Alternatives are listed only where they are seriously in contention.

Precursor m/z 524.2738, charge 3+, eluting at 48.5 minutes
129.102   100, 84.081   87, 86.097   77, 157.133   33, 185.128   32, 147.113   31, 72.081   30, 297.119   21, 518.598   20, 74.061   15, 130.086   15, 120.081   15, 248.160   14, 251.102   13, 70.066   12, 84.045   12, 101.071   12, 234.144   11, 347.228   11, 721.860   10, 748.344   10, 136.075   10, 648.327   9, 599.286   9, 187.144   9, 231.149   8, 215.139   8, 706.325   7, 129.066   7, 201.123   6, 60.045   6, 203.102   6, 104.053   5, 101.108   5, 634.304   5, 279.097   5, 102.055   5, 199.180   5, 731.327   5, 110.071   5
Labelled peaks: y1 +K = 147.11, y1²⁺ = 74.06, y2 +T = 248.16, y3 +V = 347.23, y6 +EDD = 706.33, y11²⁺ = 648.33, y12²⁺ +F = 721.86, y1-H2O = 129.10, y1-NH3 = 130.09, a1 = 101.11, precursor-NH3³⁺ = 518.60, imm S = 60.05, imm V = 72.08, imm E-H2O = 84.05, imm K-NH3 = 84.08, imm L/I = 86.10, imm E = 102.06, imm F = 120.08
Matches:
- KFFNLSKEDDVTK	99%
Modifications: none; Precursor error: -2.7 ppm; Protein match: 40S ribosomal protein S6 (CNAG_01152, J9VL75); Precursor neutral mass: 1569.800 Da; Order not shown by the fragments: F3-K7, E8-D10

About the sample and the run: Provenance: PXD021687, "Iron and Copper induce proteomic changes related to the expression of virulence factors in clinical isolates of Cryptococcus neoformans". The sample derives from Cryptococcus neoformans VNI. Recorded for this sample: strain: clinical isolate 2807 (VNI); material: cytoplasmic protein extract of yeast cells; medium: minimal medium. Protein digestion was performed with trypsin. Instrument | Q Exactive HF.